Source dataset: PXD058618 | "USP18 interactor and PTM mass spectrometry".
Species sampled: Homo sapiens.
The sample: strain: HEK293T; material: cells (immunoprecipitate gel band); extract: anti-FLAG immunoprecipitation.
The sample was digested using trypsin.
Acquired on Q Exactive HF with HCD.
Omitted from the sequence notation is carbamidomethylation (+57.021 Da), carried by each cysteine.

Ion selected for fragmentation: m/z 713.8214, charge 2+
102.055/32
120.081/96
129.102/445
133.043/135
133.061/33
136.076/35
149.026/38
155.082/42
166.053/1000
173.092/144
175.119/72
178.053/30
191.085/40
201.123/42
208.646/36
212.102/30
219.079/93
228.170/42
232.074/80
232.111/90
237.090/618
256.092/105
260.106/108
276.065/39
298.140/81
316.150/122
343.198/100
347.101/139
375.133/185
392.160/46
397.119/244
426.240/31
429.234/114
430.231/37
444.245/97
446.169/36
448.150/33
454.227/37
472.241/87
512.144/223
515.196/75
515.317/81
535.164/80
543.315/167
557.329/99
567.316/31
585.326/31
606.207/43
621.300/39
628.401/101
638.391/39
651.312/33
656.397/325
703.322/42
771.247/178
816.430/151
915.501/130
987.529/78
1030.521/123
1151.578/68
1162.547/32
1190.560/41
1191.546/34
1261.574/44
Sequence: VKDSLICVDCAM(+15.99) - firm, 99%
Chemical formula: C57H99N15O21S3
Calculated monoisotopic mass: 1425.6302 Da
Precursor error: -1.4 ppm
Explained intensity: 75%
Backbone bonds with an ion: 10 of 11
Protein match: Ubl carboxyl-terminal hydrolase 18 (USP18, Q9UMW8)
Location: 172-183
Peptide ends: one end was not made by the enzyme
Order not shown by the fragments: V1-K2
Fragment ions:
ion	m/z
y(1)	166.05
y(2)	237.09
y(3)	397.12
y(4)	512.14
y(6)	771.25
b(2)	228.17
b(3)	343.20
b(4)	430.23
b(5)	543.32
b(6)	656.40
b(7)	816.43
b(8)	915.50
b(9)	1030.52
b(10)	1190.56
b(11)	1261.57
y(1)-CH4SO	102.06
y(2)-CH4SO	173.09
y(2)-H2O	219.08
y(4)-CH4SO	448.15
b(6)-H2O	638.39
a(5)	515.32
a(6)	628.40
int SL	201.12
int CA	232.07
int CV-CO	232.11
int CV	260.11
int DC	276.07
int DSL-H2O	298.14
int DSL	316.15
int DCA	347.10
int CVD	375.13
int DSLI	429.23
int KDSL	444.25
int VDCA	446.17
int CVDC	535.16
immonium C(cam)	133.04